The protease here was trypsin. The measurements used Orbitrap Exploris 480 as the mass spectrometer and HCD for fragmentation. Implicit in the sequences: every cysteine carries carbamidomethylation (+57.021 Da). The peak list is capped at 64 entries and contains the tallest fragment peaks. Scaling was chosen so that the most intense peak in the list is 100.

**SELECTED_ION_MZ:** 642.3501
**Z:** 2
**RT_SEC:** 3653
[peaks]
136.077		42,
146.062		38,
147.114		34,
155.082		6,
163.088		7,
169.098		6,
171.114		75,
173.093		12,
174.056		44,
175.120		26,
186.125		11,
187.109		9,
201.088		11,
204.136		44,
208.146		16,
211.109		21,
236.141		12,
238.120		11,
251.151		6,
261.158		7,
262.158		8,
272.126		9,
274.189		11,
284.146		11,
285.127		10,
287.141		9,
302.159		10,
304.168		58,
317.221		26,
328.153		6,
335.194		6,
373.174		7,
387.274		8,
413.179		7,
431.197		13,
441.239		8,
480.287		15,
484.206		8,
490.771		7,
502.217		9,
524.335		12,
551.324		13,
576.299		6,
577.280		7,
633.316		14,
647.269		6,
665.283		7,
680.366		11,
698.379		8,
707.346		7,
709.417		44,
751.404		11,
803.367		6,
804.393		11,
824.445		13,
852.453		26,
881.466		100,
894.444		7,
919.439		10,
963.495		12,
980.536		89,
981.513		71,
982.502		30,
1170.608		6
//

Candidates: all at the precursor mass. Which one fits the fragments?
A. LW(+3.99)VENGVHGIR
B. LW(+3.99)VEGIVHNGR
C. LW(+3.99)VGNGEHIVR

Candidate C.

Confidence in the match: good
Fragment matches: y8 at 881.466; y9 at 980.536; b2 at 304.168; y1 at 175.120; y7 at 824.445; y4 at 524.335; y2 at 274.189; y3 at 387.274; y8++ at 441.239; y9++ at 490.771; y10 at 1170.608